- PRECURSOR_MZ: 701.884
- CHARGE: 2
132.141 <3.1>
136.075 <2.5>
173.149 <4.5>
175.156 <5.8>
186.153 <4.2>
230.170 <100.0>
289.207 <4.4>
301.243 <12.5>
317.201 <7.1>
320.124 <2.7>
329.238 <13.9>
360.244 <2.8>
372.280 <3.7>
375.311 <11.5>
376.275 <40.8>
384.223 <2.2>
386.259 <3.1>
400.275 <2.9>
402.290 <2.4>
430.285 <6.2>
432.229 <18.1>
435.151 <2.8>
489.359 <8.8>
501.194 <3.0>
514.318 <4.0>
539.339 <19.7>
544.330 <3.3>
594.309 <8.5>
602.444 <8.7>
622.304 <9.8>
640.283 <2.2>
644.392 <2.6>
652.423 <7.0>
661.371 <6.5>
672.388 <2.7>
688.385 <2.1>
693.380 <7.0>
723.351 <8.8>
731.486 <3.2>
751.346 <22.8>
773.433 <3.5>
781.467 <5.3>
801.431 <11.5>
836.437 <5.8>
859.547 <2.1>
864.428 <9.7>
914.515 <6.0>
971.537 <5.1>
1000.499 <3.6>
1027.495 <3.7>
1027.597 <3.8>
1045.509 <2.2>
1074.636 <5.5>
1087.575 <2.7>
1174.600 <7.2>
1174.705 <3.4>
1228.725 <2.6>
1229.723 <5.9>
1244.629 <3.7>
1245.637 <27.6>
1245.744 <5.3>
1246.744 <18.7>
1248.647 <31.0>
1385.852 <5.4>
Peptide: [+229.1629]-SDW[+3.9949]EIYK[+229.1629]
Conf.: 90%
Theoretical neutral mass: 1401.7546 Da
Backbone bonds with an ion: 6 of 6
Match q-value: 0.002
Order not shown by the fragments: none
Fragment matches:
  376.28 y1
  539.34 y2
  652.42 y3
  781.47 y4
  971.54 y5
  317.20 b1
  432.23 b2
  622.30 b3
  751.35 b4
  864.43 b5
  1027.50 b6
  289.21 a1
  594.31 a3
  723.35 a4
  836.44 a5
  435.15 internal DW[+3.9949]E
  136.08 imm. Y
  230.17 intact tag

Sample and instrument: Enzyme used for proteolysis: trypsin. MS instrument: Orbitrap Fusion Lumos.